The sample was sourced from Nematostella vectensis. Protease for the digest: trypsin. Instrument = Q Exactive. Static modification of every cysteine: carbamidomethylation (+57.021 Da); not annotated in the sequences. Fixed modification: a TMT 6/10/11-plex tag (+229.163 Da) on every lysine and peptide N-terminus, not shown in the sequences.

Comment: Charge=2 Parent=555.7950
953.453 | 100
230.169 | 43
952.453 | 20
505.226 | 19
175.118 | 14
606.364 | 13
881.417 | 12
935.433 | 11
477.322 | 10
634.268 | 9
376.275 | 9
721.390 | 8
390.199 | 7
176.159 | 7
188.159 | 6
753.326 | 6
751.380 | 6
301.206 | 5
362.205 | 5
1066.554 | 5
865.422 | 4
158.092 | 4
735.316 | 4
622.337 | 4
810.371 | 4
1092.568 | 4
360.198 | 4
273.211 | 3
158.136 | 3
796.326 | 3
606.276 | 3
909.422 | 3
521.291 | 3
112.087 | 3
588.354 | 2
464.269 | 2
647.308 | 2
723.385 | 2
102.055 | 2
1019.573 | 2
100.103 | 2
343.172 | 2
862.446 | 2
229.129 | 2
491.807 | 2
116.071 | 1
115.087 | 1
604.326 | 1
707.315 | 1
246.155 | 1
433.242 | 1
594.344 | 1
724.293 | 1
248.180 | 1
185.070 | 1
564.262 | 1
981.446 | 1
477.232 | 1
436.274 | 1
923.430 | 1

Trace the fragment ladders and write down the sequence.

The neutral mass is 1109.575 Da for the 2+ precursor at m/z 555.7950.

Start at 19.018 (water plus a proton) and follow the y series from the C-terminus:
y1 175.118: +156.100 = R
y2 246.155: +71.037 = A
y3 360.198: +114.043 = N
y ion 647.308: +287.110 = a gap consistent with T + W
y ion 810.371: +163.063 = Y
The whole peptide (MH+) lies 300.21 above the last y ion, matching A with the terminal +229.16

Series: b; read from: N-terminus; start: a proton (1.007):
b1 301.206: +300.199 = A with the terminal +229.16
b2 464.269: +163.063 = Y
b3 521.291: +57.022 = G
b4 622.337: +101.046 = T
b5 751.380: +129.043 = E
b6 865.422: +114.042 = N
What remains between the final b ion and the whole peptide (MH+, less water)? 227.15 = a gap consistent with A + R

This spectrum was matched to AYGTENAR, which has a computed mass of 1109.567 Da.

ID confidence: fairly high, 90%
Marked peaks: {"102.055": "E immonium", "112.087": "R-NH3 immonium", "158.092": "y1-NH3", "175.118": "y1", "229.129": "y2-NH3", "230.169": "tag ion", "246.155": "y2", "273.211": "a1", "301.206": "b1", "343.172": "y3-NH3", "360.198": "y3", "436.274": "a2", "464.269": "b2", "521.291": "b3", "594.344": "a4", "604.326": "b4-H2O", "622.337": "b4", "647.308": "y6", "723.385": "a5", "751.380": "b5", "810.371": "y7", "865.422": "b6"}